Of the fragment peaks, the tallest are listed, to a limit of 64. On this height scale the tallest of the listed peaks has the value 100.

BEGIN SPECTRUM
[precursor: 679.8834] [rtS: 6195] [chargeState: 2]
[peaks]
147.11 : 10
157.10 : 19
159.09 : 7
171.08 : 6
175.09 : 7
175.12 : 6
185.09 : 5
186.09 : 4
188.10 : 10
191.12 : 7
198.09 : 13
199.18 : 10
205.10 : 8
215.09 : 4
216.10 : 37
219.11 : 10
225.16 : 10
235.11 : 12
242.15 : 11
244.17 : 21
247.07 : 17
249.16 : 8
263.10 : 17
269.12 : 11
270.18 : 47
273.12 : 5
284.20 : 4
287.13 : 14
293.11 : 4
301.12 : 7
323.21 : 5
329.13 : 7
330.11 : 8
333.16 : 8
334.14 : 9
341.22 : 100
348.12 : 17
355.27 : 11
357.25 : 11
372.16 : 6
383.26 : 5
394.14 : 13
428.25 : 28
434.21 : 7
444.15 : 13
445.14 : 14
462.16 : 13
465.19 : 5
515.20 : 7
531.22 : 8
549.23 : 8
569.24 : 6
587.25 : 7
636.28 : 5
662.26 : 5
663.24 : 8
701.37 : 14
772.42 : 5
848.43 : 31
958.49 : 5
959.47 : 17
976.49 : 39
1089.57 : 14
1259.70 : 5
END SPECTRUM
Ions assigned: [(147.11, "y1"), (244.17, "y2"), (341.22, "y3"), (428.25, "y4"), (701.37, "y6"), (848.43, "y7"), (976.49, "y8"), (1089.57, "y9"), (1259.70, "y11"), (157.10, "b2"), (270.18, "b3"), (383.26, "b4"), (323.21, "y3-H2O"), (958.49, "y8-H2O"), (959.47, "y8-NH3"), (355.27, "a4"), (185.09, "int(SP)"), (242.15, "int(IQ)"), (284.20, "int(GLI)")]
Proposed peptides:
1. VGLIQFC(cam)ISPPK, 0.90
Chemical formula: C63H103N15O16S
Theoretical neutral mass: 1357.7428 Da
Intensity explained: 48%
Bonds covered: 10 of 11
From protein: T-complex protein 1 subunit delta (692795, Q2F6C4)
Protein's organism: Bombyx mori
Order taken from the database: C7-I8

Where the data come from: The sample was prepared from Bombyx mori. The sample: material: whole animal; time: egg, freshly laid (white); stage: egg. Proteins were subjected to digestion with trypsin. MS instrument: Orbitrap Exploris 480 | fragmentation: HCD.